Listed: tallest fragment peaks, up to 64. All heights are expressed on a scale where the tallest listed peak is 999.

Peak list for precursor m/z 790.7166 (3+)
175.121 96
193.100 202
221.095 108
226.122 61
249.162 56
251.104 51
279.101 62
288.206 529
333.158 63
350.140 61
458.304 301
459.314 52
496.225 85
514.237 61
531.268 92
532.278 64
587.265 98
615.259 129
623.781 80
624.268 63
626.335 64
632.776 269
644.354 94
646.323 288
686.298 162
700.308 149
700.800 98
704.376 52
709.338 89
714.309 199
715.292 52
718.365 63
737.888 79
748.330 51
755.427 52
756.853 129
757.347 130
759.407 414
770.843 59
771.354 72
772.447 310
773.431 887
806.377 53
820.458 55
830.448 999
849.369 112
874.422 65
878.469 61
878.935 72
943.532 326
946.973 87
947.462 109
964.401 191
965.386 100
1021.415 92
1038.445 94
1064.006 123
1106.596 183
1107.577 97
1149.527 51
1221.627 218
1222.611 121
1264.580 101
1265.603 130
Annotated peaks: 175.121 (y1); 193.100 (a2); 221.095 (b2); 251.104 (internal-YD-CO); 279.101 (internal-YD); 288.206 (y2); 350.140 (b3); 532.278 (y4); 587.265 (a5); 615.259 (b5); 632.776 (b11²⁺); 646.323 (y5); 686.298 (b6); 714.309 (b12²⁺); 759.407 (y6); 770.843 (b13²⁺); 806.377 (b14²⁺); 830.448 (y7); 849.369 (b7); 943.532 (y8); 946.973 (y16²⁺); 964.401 (b8); 1021.415 (b9); 1106.596 (y9); 1221.627 (y10)
Proposed sequence: GYEQHAYDGKDYIALNEDLR (confidence 99%)
Modifications: none
Theoretical neutral mass: 2369.0924 Da
Precursor error: +15.0 ppm
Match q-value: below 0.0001
Taxon: Homo sapiens
Measured neutral mass: 2369.128 Da

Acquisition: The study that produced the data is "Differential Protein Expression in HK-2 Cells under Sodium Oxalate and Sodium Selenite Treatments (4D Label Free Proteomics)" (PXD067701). The sample was prepared from Homo sapiens. Cleavage enzyme: trypsin. Spectra from Q Exactive, fragmentation method HCD.